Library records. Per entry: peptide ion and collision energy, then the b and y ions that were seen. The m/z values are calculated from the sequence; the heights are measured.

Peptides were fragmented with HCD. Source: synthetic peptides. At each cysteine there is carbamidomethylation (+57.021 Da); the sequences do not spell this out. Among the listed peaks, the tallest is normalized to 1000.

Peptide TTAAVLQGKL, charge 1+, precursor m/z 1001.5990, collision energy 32
345.177 = 1000 "b4"
444.245 = 640 "b5"
558.361 = 530 "y5"
445.277 = 310 "y4"
557.329 = 240 "b6"
317.218 = 200 "y3"
274.140 = 150 "b3"
657.429 = 150 "y6"
799.504 = 110 "y8"
728.466 = 80 "y7"
685.388 = 70 "b7"

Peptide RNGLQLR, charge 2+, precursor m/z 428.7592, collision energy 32
175.119 = 1000 "y1"
569.315 = 550 "b5"
700.410 = 540 "y6"
441.257 = 340 "b4"
586.367 = 310 "y5"
682.399 = 310 "b6"
285.161 = 100 "b5++"
288.203 = 90 "y2"
416.262 = 80 "y3"
328.173 = 70 "b3"

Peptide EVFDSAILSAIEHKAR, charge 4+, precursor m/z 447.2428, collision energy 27
456.257 = 1000 "y8++"
512.799 = 820 "y9++"
412.741 = 190 "y7++"
569.341 = 170 "y10++"
640.353 = 130 "y5"
649.283 = 130 "b6"
648.375 = 110 "y12++"
377.222 = 90 "y6++"
511.310 = 90 "y4"
342.201 = 70 "y9+++"
705.889 = 70 "y13++"
604.859 = 60 "y11++"
779.423 = 60 "y14++"
753.437 = 50 "y6"
911.506 = 50 "y8"
374.251 = 40 "y3"
762.367 = 40 "b7"
175.119 = 30 "y1"
229.118 = 30 "b2"
246.156 = 30 "y2"
256.159 = 30 "y4++"
379.896 = 30 "y10+++"
578.246 = 30 "b5"
824.474 = 30 "y7"
320.680 = 20 "y5++"
376.187 = 20 "b3"
519.951 = 20 "y14+++"
304.507 = 10 "y8+++"
491.214 = 10 "b4"

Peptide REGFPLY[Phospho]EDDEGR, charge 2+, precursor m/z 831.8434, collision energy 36
361.183 = 1000 "y3"
175.119 = 620 "y1"
232.140 = 610 "y2"
476.210 = 590 "y4"
1173.446 = 550 "y9"
490.241 = 530 "b4"
1302.504 = 420 "b10"
286.151 = 360 "b2"
1187.477 = 330 "b9"
343.172 = 270 "b3"
1072.450 = 230 "b8"
1431.546 = 200 "b11"
1320.514 = 110 "y10"
591.237 = 100 "y5"
700.378 = 90 "b6"
1377.536 = 90 "y11"
587.227 = 70 "y9++"

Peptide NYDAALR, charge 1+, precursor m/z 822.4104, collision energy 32
430.277 = 1000 "y4"
175.119 = 390 "y1"
535.215 = 220 "b5"
464.178 = 200 "b4"
278.114 = 160 "b2"
393.140 = 140 "b3"
359.240 = 70 "y3"
545.304 = 70 "y5"
288.203 = 50 "y2"

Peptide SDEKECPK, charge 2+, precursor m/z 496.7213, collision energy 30
395.692 = 1000 "y6++"
203.066 = 786 "b2"
790.376 = 643 "y6"
533.239 = 625 "y4"
244.166 = 589 "y2"
661.334 = 571 "y5"
404.196 = 250 "y3"
453.205 = 232 "y7++"
589.246 = 179 "b5"
147.113 = 143 "y1"

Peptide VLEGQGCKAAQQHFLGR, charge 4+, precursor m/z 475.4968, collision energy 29
562.943 = 1000 "y15+++"
600.637 = 600 "y16+++"
519.928 = 400 "y14+++"
686.849 = 280 "y12++"
492.293 = 220 "y4"
779.389 = 220 "y14++"
213.160 = 160 "b2"
629.352 = 150 "y5"
514.275 = 100 "y9++"
315.180 = 70 "y5++"
578.323 = 70 "y10++"
345.224 = 60 "y3"
458.235 = 60 "y12+++"
478.757 = 60 "y8++"
757.410 = 60 "y6"
658.338 = 50 "y11++"
175.119 = 40 "y1"
443.238 = 40 "y7++"
232.140 = 30 "y2"
500.921 = 30 "y13+++"
843.910 = 30 "y15++"
956.506 = 30 "y8"
750.878 = 20 "y13++"
885.469 = 20 "y7"
1027.543 = 20 "y9"
342.202 = 10 "b3"
379.209 = 10 "y6++"

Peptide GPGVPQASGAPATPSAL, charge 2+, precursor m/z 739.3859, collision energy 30
387.224 = 1000 "y4"
1091.548 = 420 "b13"
822.410 = 270 "b10"
656.361 = 190 "y7"
311.171 = 160 "b4"
990.500 = 120 "b12"
488.271 = 110 "y5"
203.139 = 100 "y2"
290.171 = 80 "y3"
212.103 = 70 "b3"
1167.600 = 60 "y13"
132.102 = 50 "y1"
607.320 = 50 "b7"
694.352 = 50 "b8"
536.283 = 40 "b6"
155.081 = 30 "b2"
751.373 = 30 "b9"
784.420 = 10 "y9"
1275.633 = 10 "b15"

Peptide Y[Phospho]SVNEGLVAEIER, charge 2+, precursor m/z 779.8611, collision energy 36
886.499 = 1000 "y8"
716.394 = 770 "y6"
1129.585 = 710 "y10"
617.325 = 690 "y5"
1015.542 = 460 "y9"
175.119 = 330 "y1"
417.246 = 260 "y3"
331.069 = 220 "b2"
546.288 = 210 "y4"
829.478 = 200 "y7"
304.162 = 120 "y2"
673.223 = 70 "b5"
1228.653 = 70 "y11"
430.137 = 30 "b3"
544.180 = 30 "b4"
843.328 = 10 "b7"

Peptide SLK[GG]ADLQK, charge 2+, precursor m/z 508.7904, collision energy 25
408.732 = 1000 "y6++"
816.457 = 980 "y6"
574.320 = 910 "y5"
443.261 = 620 "b3"
201.123 = 320 "b2"
147.113 = 260 "y1"
465.274 = 220 "y7++"
503.282 = 190 "y4"
388.255 = 160 "y3"
870.468 = 160 "b7"
629.325 = 90 "b5"
275.171 = 80 "y2"
514.298 = 80 "b4"
742.409 = 80 "b6"